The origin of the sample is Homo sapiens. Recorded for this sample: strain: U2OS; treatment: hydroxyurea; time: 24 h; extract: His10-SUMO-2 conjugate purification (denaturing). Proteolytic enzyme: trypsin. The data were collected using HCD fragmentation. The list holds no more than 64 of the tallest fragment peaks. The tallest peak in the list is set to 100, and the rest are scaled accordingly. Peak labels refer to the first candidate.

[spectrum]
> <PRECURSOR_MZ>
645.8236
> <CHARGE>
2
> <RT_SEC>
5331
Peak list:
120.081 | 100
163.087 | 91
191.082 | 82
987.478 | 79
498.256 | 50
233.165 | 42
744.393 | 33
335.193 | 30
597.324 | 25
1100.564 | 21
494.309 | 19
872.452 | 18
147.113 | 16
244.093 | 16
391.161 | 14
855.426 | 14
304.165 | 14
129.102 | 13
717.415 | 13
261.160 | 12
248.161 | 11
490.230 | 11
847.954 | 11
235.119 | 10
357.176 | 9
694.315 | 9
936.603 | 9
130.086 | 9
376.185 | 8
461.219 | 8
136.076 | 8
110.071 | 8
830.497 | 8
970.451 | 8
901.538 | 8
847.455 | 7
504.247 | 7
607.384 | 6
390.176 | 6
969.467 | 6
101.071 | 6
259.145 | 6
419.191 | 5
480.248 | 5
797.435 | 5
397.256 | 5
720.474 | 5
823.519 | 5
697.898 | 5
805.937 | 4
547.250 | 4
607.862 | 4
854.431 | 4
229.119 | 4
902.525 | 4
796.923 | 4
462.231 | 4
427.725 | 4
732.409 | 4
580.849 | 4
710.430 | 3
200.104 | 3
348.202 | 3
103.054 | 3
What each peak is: 147.113 is y1, 248.161 is y2, 335.193 is y3, 498.256 is y4, 597.324 is y5, 744.393 is y6, 872.452 is y7, 987.478 is y8, 1100.564 is y9, 191.082 is b1, 304.165 is b2, 419.191 is b3, 547.250 is b4, 694.315 is b5, 129.102 is y1-H2O, 130.086 is y1-NH3, 480.248 is y4-H2O, 855.426 is y7-NH3, 427.725 is y7-H2O^2, 969.467 is y8-H2O, 970.451 is y8-NH3, 163.087 is a1, 229.119 is ID internal, 244.093 is DQ internal, 357.176 is IDQ internal, 391.161 is DQF internal, 490.230 is DQFV internal, 504.247 is IDQF internal, 101.071 is immonium Q, 120.081 is immonium F, 136.076 is immonium Y
Top candidate: (carb)-FIDQFVYSTK (firm)
Calculated mass: 1289.6292 Da; Matched intensity: 74%; Protein match: Histone-lysine N-methyltransferase NSD3 (NSD3, Q9BZ95); Species: Homo sapiens; Residues whose order the peaks leave open: none